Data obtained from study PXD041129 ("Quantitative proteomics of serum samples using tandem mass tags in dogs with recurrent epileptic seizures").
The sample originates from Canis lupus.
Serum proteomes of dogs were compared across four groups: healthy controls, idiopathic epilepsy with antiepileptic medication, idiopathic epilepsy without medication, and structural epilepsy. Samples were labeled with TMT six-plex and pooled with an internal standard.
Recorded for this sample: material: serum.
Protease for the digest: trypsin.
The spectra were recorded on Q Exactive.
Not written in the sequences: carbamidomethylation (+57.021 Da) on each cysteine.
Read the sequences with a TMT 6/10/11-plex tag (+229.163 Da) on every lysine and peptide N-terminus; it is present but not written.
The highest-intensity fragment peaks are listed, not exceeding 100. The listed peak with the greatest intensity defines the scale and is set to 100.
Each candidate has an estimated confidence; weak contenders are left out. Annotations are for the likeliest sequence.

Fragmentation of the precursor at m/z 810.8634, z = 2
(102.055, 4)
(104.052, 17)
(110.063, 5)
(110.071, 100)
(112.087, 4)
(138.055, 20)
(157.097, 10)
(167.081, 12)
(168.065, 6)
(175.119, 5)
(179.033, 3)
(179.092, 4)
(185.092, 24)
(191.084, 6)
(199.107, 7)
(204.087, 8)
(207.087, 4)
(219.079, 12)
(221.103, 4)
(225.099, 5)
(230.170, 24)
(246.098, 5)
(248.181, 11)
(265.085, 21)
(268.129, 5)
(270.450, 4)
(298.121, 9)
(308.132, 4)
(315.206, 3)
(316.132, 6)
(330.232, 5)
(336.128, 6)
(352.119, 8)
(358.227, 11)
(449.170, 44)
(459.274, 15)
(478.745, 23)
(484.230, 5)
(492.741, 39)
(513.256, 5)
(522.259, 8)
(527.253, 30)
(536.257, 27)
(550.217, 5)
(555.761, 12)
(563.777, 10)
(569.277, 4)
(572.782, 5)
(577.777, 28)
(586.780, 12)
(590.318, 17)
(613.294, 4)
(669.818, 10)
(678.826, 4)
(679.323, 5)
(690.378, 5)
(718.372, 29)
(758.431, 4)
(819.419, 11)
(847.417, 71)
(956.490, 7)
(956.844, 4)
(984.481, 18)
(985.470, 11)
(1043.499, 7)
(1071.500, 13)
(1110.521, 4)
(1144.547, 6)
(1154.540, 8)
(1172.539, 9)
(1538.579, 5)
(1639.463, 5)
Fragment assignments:
110.071 → imm(H)
847.417 → b5
449.170 → y4
492.741 → b6^2
527.253 → b7-H2O^2
718.372 → b4
577.777 → b8-H2O^2
536.257 → b7^2
230.170 → tag ion
185.092 → internal PS
265.085 → y2
984.481 → b6
590.318 → b3
104.052 → imm(M)
459.274 → b2
1071.500 → b7
167.081 → internal PS-H2O
586.780 → b8^2
219.079 → internal SM
358.227 → b1
819.419 → a5
669.818 → b10-H2O^2
157.097 → internal PS-CO
1172.539 → b8
298.121 → internal PSM-H2O
1154.540 → b8-H2O
352.119 → y3
199.107 → internal TP
316.132 → internal PSM
191.084 → internal SM-CO
679.323 → b10^2 13C
330.232 → a1
484.230 → b6-NH3^2
225.099 → internal HS
690.378 → a4
550.217 → y5
102.055 → imm(E)
207.087 → internal HS-H2O
678.826 → b10^2
Candidate sequences:
1. QTMQEHSTPSMD: 0.99
Elemental formula: C62[13C]4H106N17[15N]O25S2 | Theoretical neutral mass: 1619.7122 Da | Explained intensity: 75% | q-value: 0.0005 | Source protein: Complement C1s subcomponent (C1S, A0A8I3PUL5) | Measured neutral mass: 1619.712 Da